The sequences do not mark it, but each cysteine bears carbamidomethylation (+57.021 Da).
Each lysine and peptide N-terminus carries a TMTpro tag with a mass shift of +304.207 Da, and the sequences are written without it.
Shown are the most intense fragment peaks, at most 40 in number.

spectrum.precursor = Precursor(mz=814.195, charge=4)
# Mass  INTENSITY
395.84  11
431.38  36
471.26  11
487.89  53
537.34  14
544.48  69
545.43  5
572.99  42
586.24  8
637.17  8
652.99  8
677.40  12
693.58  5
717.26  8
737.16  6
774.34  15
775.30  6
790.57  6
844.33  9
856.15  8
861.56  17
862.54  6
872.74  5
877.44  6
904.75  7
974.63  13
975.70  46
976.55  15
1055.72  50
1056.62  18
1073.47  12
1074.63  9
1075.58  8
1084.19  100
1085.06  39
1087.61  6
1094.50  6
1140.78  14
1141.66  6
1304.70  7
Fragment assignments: y20++ = 1084.19, b8++ = 544.48, b7++ = 487.89, y19++ = 1055.72, y18++ = 975.70, b9++ = 572.99, b6++ = 431.38, b6 = 861.56, y7 = 774.34, y21++ = 1140.78, y10++ = 537.34, b7 = 974.63, y10 = 1073.47, b4 = 677.40, y4 = 471.26, y10 isotope = 1074.63, y5 = 586.24, b10++ = 652.99, y6 = 717.26, b14++ = 856.15, b10 = 1304.70, b8 = 1087.61, y7 isotope = 775.30, b5 = 790.57, b6 isotope = 862.54
Candidates, best first:
#1 LSTAIALIGCPPLVLLDEPTTGMDPQAR: 90%
PTMs: only the fixed ones; Calculated mass: 3252.7423 Da; Matched intensity: 79%; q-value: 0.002; Protein match: Retinal-specific phospholipid-transporting ATPase ABCA4 (ABCA4, P78363); Location: 2079-2106; Organism: Homo sapiens; Precursor neutral mass: 3252.751 Da

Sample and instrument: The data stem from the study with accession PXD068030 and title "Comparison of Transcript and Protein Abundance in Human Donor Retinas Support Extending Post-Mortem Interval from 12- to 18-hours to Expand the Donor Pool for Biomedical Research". The sample was obtained from Homo sapiens. The sample: material: retina (macular punch inferior to fovea); mixed in multiplex: post-mortem interval 12 h and 18 h, 7 donors; fraction: high pH fraction 35% acetonitrile. Digestion enzyme: trypsin. Run on Orbitrap Eclipse, fragmented with CID. Fragments were measured at unit resolution, so match them within 0.5 m/z.